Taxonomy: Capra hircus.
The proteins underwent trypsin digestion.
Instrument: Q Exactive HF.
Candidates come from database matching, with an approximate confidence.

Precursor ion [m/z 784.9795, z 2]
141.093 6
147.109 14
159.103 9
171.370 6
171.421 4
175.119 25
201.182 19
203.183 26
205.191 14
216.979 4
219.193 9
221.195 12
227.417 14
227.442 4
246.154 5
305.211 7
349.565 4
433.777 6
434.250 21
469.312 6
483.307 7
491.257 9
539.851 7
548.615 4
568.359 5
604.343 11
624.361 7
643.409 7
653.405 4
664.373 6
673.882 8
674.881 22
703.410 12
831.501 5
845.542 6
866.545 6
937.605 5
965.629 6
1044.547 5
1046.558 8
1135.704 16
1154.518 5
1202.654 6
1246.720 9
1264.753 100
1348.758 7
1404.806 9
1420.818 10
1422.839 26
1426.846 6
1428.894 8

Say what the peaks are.
y(1) (175.119), y(2) (246.154), y(5) (491.257), y(6) (604.343), y(7) (703.410), y(8) (1135.704), y(8)++ (568.359), b(1) (434.250), b(2) (866.545), b(3) (965.629), b(4)++ (539.851), b(7)-H2O++ (653.405), whole tag (305.211)

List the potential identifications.
[+304.2054]-EK[+304.2054]VLASSAR
Assignment confidence: almost certain

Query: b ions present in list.
b1, b2, b3 and b4.

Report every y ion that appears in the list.
y1, y2, y5, y6, y7 and y8.

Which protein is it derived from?
Albumin (ALB, P02769, Bos taurus), residues 210 to 218 (not unique: other genes encoding it, 3).